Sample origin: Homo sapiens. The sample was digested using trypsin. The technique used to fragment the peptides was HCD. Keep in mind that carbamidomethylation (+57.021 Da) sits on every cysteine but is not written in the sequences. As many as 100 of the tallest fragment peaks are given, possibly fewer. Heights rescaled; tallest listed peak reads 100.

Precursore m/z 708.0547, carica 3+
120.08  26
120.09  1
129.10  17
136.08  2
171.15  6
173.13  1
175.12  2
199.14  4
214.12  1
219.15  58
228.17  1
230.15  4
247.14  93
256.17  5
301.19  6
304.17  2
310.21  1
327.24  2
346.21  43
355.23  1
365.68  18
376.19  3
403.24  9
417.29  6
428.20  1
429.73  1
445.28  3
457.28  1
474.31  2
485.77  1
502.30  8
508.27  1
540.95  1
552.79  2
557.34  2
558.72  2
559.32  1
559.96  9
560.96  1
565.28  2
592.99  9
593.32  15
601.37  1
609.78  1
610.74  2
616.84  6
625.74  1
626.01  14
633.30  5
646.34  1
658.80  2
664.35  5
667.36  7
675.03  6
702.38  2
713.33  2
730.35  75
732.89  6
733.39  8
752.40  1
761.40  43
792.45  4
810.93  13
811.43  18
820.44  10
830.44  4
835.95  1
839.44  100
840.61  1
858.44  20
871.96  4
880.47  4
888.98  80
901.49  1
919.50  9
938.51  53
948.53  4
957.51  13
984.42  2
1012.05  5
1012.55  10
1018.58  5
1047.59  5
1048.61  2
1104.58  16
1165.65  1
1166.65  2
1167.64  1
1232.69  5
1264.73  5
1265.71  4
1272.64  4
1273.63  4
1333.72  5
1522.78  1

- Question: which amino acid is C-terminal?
  Arginine [R].

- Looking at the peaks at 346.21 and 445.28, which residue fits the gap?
  The separation is 99.07, consistent with valine (V) at residue mass 99.07.

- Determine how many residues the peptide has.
  Length: 20 residues.

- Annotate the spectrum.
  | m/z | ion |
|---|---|
| 120.08 | imm(F) |
| 171.15 | internal VV-CO |
| 175.12 | y1 |
| 199.14 | internal VV |
| 214.12 | internal GVG |
| 219.15 | a2 |
| 228.17 | internal VK |
| 230.15 | internal TK |
| 247.14 | b2 |
| 256.17 | internal VVG |
| 346.21 | b3 |
| 355.23 | internal VVGV |
| 365.68 | y7^2 |
| 376.19 | y3 |
| 403.24 | internal FVVG |
| 417.29 | a4 |
| 429.73 | y8^2 |
| 445.28 | b4 |
| 474.31 | a5 |
| 502.30 | b5 |
| 552.79 | y10^2 |
| 592.99 | y17^3 |
| 593.32 | y17^3 13C |
| 601.37 | b6 |
| 616.84 | y11^2 |
| 626.01 | y18^3 |
| 633.30 | y6 |
| 667.36 | y12^2 |
| 675.03 | y19^3 |
| 702.38 | precursor-NH3^3 |
| 713.33 | y7-NH3 |
| 730.35 | y7 |
| 732.89 | y13^2 |
| 733.39 | y13^2 13C |
| 761.40 | y14^2 |
| 810.93 | y15^2 |
| 811.43 | y15^2 13C |
| 830.44 | y16-H2O^2 |
| 839.44 | y16^2 |
| 858.44 | y8 |
| 880.47 | y17-NH3^2 |
| 888.98 | y17^2 |
| 938.51 | y18^2 |
| 957.51 | y9 |
| 1012.05 | y19^2 |
| 1012.55 | y19^2 13C |
| 1018.58 | b10 |
| 1104.58 | y10 |
| 1165.65 | b11 |
| 1166.65 | b11 13C |
| 1232.69 | y11 |
| 1333.72 | y12 |

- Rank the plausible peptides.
  VFVVGVGMTKFVKPGAENSR
Certainty: 99%